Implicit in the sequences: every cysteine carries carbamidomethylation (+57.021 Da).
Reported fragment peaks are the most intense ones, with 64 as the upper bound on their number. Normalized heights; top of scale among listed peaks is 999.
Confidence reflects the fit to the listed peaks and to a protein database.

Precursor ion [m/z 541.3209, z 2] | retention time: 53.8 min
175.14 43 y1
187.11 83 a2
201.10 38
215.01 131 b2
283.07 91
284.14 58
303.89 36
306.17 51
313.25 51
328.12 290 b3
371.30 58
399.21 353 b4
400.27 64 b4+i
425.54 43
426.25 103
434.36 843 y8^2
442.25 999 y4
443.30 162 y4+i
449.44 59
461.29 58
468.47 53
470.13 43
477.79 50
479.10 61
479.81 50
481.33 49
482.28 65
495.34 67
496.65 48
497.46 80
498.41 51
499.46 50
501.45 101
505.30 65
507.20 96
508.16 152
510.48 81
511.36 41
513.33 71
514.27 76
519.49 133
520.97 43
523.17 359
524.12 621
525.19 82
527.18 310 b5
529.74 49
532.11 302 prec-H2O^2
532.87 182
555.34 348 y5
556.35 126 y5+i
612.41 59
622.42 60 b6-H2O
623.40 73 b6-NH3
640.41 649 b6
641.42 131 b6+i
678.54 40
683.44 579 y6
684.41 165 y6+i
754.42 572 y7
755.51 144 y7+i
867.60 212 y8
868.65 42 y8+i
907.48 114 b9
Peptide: DVLAQLPGLR
ID confidence: 0.99
Close rivals: none
Mods: none
Chemical formula: C48H84N14O14
Calculated mass: 1080.6291 Da
Error: -1.8 ppm
Share of listed intensity explained: 66%
Bond coverage: 6 of 9
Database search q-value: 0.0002
Measured neutral mass: 1080.627 Da
Residues whose order the peaks leave open: D1-V2, P7-L9

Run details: Organism of origin: Canis lupus familiaris. The sample: treatment: GST-galectin 8 pull-down; extract: apical biotinylation and two-step affinity purification. Digest: trypsin. MS/MS on LTQ Orbitrap Elite, fragmentation by CID. Fragment masses are of low resolution, good to about 0.5 m/z.